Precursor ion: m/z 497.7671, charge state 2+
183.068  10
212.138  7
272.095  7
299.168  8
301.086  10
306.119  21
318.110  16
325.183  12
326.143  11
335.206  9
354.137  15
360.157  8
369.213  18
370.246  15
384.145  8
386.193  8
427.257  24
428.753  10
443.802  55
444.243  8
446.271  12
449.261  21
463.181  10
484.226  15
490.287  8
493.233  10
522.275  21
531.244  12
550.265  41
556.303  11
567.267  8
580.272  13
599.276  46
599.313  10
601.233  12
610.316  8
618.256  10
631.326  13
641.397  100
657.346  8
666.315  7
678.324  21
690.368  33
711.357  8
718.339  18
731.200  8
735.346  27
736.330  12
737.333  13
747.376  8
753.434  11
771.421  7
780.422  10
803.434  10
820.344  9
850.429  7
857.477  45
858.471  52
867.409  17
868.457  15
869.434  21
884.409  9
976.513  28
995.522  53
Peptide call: HSEPVQGLK [0.95]
Precursor mass error: -4.7 ppm | Explained intensity: 21% | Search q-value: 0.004 | Protein: Predicted gene, 57848 (Tsc22d4, Q3U1U6) | Residues: 494-502 | Organism: Mus musculus | Precursor neutral mass: 993.520 Da
Marked peaks:
641.397	y6+
857.477	y8+
550.265	b5+
678.324	b6+
735.346	b7+

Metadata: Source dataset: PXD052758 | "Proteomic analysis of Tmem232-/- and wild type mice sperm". Origin (species): Mus musculus. Proteolysis: trypsin. Measurements were performed with timsTOF Pro as the instrument. Where isotope peaks gave a fragment's charge, it was converted to its singly charged m/z.